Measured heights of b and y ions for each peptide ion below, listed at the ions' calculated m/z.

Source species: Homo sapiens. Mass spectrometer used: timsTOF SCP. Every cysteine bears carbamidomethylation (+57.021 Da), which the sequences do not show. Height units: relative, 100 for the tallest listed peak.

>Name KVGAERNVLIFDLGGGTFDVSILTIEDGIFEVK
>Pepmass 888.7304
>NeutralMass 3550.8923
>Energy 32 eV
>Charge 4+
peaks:
> 375.224:53 <y3+>
> 485.272:36 <b5+>
> 540.830:6 <b10++>
> 575.803:90 <y10++>
> 614.364:65 <b11++>
> 807.425:43 <y7+>
> 1045.057:100 <b20++>
> 1088.573:57 <b21++>
> 1145.115:47 <b22++>
> 1150.599:13 <y10+>
> 1201.658:43 <b23++>
> 1562.868:33 <y14+>

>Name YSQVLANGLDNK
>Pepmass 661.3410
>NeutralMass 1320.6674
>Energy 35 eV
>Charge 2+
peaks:
> 251.103:29 <b2+>
> 376.183:78 <y3+>
> 379.161:17 <b3+>
> 478.230:47 <b4+>
> 489.267:11 <y4+>
> 546.288:45 <y5+>
> 591.314:40 <b5+>
> 660.331:82 <y6+>
> 662.351:28 <b6+>
> 731.368:100 <y7+>
> 776.394:38 <b7+>
> 844.452:45 <y8+>
> 943.521:22 <y9+>
> 1071.579:10 <y10+>

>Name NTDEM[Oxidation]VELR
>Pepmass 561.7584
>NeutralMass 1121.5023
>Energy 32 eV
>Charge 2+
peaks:
> 288.203:76 <y2+>
> 331.125:22 <b3+>
> 417.246:45 <y3+>
> 460.167:32 <b4+>
> 516.314:100 <y4+>
> 663.349:64 <y5+>
> 706.271:22 <b6+>
> 792.392:34 <y6+>
> 835.314:23 <b7+>
> 907.419:76 <y7+>
> 948.398:16 <b8+>
> 1008.467:8 <y8+>

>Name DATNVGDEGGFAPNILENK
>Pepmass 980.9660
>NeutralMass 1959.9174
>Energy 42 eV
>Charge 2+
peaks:
> 261.156:12 <y2+>
> 288.119:11 <b3+>
> 390.198:32 <y3+>
> 402.162:35 <b4+>
> 501.230:53 <b5+>
> 503.282:60 <y4+>
> 558.252:15 <b6+>
> 616.366:13 <y5+>
> 673.279:9 <b7+>
> 730.409:5 <y6+>
> 802.321:14 <b8+>
> 827.462:100 <y7+>
> 859.343:11 <b9+>
> 898.499:61 <y8+>
> 916.364:13 <b10+>
> 1045.568:8 <y9+>
> 1063.433:19 <b11+>
> 1102.589:11 <y10+>
> 1134.470:23 <b12+>
> 1159.611:20 <y11+>
> 1231.523:2 <b13+>
> 1288.653:3 <y12+>
> 1345.566:1 <b14+>
> 1403.680:5 <y13+>
> 1458.650:3 <b15+>
> 1460.702:14 <y14+>
> 1559.770:4 <y15+>
> 1571.734:2 <b16+>

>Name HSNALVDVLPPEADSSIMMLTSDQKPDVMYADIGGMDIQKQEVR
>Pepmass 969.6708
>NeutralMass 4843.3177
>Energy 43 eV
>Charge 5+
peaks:
> 523.262:63 <b5+>
> 622.331:100 <b6+>
> 737.358:28 <b7+>
> 836.426:33 <b8+>
> 900.526:93 <y7+>
> 949.510:78 <b9+>
> 1211.099:33 <y21++>
> 1260.636:9 <y11+>

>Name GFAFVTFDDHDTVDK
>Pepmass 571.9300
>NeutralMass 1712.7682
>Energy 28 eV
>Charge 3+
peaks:
> 289.145:66 <y5++>
> 423.203:43 <b4+>
> 462.256:78 <y4+>
> 546.236:67 <y9++>
> 596.759:19 <y10++>
> 646.294:100 <y11++>
> 755.346:59 <y13++>
> 944.396:35 <y8+>

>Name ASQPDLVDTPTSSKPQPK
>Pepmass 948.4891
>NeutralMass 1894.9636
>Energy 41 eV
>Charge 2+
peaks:
> 287.135:53 <b3+>
> 372.224:39 <y3+>
> 469.277:57 <y4+>
> 499.215:42 <b5+>
> 597.372:51 <y5+>
> 612.299:51 <b6+>
> 684.404:43 <y6+>
> 711.367:57 <b7+>
> 771.436:37 <y7+>
> 826.394:53 <b8+>
> 927.442:66 <b9+>
> 969.536:100 <y9+>
> 1070.584:45 <y10+>
> 1185.611:78 <y11+>
> 1284.679:71 <y12+>

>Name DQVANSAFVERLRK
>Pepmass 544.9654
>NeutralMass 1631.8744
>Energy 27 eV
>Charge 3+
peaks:
> 244.093:16 <b2+>
> 303.214:16 <y2+>
> 343.161:21 <b3+>
> 416.298:14 <y3+>
> 509.811:27 <y8++>
> 553.327:17 <y9++>
> 610.349:60 <y10++>
> 615.273:15 <b6+>
> 645.867:100 <y11++>
> 695.402:78 <y12++>
> 947.578:12 <y7+>

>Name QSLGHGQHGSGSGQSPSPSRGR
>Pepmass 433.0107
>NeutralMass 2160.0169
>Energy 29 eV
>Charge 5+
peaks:
> 378.709:61 <y7++>
> 422.225:74 <y8++>
> 451.715:72 <b9++>
> 475.274:42 <y4+>
> 572.326:55 <y5+>
> 580.284:61 <b6+>
> 595.768:100 <b13++>
> 630.308:37 <y13++>
> 659.358:48 <y6+>
> 727.348:64 <y15++>
> 756.411:32 <y7+>